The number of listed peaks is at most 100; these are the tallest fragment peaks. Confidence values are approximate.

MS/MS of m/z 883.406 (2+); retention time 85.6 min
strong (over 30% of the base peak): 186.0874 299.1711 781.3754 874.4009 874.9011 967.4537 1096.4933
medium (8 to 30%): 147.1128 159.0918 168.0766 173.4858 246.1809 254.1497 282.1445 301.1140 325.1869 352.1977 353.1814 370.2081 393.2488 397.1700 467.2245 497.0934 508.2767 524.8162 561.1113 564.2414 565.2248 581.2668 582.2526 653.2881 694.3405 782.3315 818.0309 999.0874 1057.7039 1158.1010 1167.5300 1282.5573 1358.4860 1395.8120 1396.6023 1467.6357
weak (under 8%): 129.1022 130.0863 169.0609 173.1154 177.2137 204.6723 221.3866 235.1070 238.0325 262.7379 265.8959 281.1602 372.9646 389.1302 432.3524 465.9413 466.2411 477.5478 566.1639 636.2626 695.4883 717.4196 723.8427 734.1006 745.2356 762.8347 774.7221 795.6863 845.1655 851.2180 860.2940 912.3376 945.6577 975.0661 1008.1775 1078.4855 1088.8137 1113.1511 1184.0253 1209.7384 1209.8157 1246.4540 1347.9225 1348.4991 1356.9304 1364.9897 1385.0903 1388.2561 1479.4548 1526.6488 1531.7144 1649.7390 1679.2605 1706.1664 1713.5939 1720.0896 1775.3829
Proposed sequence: QGLANDAEWSGEDFVK, probability 99%
Modifications: none | Chemical formula: C77H112N20O28 | Matched intensity: 62% | Bonds covered: 13 of 15 | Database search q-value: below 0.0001 | Stretches of unproven order: Q1-G2, G11-E12
Labelled peaks: y1-18 (129.1022); y1-17 (130.0863); y1 (147.1128); imm. W (159.0918); b2-18 (168.0766); b2-17 (169.0609); b2 (186.0874); y2 (246.1809); b3-18 (281.1602); b3-17 (282.1445); b3 (299.1711); AND internal (301.1140); b4-18 (352.1977); b4-17 (353.1814); b4 (370.2081); SGED internal (389.1302); y3 (393.2488); b5-18 (466.2411); b5-17 (467.2245); y4 (508.2767); b6-18 (581.2668); b6-17 (582.2526); b7-17 (653.2881); y6 (694.3405); y7 (781.3754); b8-17 (782.3315); parent-18^2 (874.4009); parent-18^2 iso1 (874.9011); y8 (967.4537); y9-18 (1078.4855); y9 (1096.4933); y10 (1167.5300); y11 (1282.5573); y12 (1396.6023); y13 (1467.6357)

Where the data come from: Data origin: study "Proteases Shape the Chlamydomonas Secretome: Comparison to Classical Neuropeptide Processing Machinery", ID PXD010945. Species sampled: Chlamydomonas reinhardtii. For digestion, trypsin was used. MS/MS acquired on Orbitrap Fusion.